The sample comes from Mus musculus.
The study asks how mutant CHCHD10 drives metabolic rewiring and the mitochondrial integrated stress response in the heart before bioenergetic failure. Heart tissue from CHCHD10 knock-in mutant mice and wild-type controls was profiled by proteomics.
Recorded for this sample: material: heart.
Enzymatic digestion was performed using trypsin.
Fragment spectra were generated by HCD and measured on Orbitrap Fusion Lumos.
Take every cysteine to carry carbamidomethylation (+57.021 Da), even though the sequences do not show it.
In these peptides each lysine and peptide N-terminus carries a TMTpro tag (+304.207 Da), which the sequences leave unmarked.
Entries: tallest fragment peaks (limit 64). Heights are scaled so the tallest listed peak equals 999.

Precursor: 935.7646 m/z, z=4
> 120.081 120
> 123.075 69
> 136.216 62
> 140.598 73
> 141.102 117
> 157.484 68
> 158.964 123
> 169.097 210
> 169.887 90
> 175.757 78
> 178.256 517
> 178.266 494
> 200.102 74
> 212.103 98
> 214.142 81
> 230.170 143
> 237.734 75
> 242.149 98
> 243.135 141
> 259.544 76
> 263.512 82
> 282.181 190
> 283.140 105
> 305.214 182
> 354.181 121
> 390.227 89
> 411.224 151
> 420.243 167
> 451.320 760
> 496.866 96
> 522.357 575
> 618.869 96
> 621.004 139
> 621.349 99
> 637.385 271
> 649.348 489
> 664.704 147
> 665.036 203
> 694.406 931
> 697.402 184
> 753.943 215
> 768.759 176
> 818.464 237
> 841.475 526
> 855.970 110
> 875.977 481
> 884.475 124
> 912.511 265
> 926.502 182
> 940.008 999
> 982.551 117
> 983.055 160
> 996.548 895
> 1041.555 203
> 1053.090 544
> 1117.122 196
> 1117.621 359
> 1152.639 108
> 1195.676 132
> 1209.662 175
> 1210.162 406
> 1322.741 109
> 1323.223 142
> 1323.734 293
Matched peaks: {"imm(F)": 120.081, "internal PA-CO": 141.102, "internal PA": 169.097, "internal QA": 200.102, "internal NP": 212.103, "internal QI": 242.149, "internal LE": 243.135, "internal PAL": 282.181, "internal ANP": 283.140, "whole tag": 305.214, "internal ANPA": 354.181, "internal PALE": 411.224, "b1": 420.243, "y1": 451.320, "y2": 522.357, "a3": 621.349, "y3": 637.385, "b3": 649.348, "y4": 694.406, "b8++": 697.402, "b9++": 753.943, "b10++": 818.464, "y5": 841.475, "b11++": 875.977, "y6": 912.511, "b12++": 940.008, "b13++": 996.548, "y7": 1041.555, "b14++": 1053.090, "b15++": 1117.122, "b15++ 13C": 1117.621, "b16++": 1152.639, "b17++": 1209.662, "b17++ 13C": 1210.162, "y10": 1322.741}
Rank 1: DQTPGKGTLEDQIIQANPALEAFGN(+0.98)AK - 0.99
Modified residues: deamidation on N25
Chemical formula: C146[13C]21H270N36[15N]6O53
Calculated monoisotopic mass: 3739.0250 Da
Precursor mass error: +1.1 ppm
Bonds covered: 19 of 26
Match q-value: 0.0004
Source protein: Myosin-7 (Myh7, Q91Z83)
Residues: 208-234
Organism: Mus musculus
Observed mass: 3739.029 Da
Residues the ladder does not order: Q2-T3, P4-T8, P18-L20